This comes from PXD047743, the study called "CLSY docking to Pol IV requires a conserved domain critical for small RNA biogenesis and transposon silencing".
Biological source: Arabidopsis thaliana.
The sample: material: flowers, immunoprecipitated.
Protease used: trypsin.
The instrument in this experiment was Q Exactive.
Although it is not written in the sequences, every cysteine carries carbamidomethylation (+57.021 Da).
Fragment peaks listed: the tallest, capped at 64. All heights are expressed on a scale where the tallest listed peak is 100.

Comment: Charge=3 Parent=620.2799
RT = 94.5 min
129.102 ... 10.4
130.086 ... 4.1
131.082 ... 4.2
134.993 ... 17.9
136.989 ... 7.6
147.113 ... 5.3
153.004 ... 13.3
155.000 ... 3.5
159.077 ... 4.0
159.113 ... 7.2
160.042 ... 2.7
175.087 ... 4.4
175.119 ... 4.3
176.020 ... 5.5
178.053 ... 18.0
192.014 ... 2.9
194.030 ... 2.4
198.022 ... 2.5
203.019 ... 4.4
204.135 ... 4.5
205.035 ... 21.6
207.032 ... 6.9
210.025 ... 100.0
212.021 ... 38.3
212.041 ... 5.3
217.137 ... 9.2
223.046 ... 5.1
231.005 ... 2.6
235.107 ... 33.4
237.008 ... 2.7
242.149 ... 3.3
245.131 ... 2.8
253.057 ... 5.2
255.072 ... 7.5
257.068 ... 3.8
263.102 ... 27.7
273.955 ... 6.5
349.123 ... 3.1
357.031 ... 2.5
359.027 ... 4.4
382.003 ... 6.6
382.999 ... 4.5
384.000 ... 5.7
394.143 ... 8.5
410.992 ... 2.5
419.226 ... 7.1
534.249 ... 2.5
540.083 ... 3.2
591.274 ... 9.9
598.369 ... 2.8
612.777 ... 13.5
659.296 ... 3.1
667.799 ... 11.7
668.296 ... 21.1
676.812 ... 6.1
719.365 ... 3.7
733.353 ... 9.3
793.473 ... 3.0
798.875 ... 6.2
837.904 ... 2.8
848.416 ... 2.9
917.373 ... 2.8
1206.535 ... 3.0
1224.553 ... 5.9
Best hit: DFMIQGGDFEKGN[Deamidated]GTGGK (98%)
Formula: C79H119N21O29S
Calculated mass: 1857.8203 Da
Precursor error: -1.3 ppm
Intensity explained: 35%
From protein: Photosynthetic NDH subunit of lumenal location 5, chloroplastic (PNSL5, Q9ASS6)
Neutral mass: 1857.818 Da
Ion assignments: 129.102: y1-H2O, 130.086: y1-NH3, 131.082: y3^2+, 147.113: y1, 204.135: y2, 235.107: a2, 263.102: b2, 394.143: b3, 419.226: y5, 534.249: y6, 591.274: y7, 612.777: y13^2+, 667.799: y14-H2O^2+, 668.296: y14-NH3^2+, 676.812: y14^2+, 719.365: y8, 733.353: y15^2+, 798.875: y16^2+, 848.416: y9, 1206.535: y13-H2O, 1224.553: y13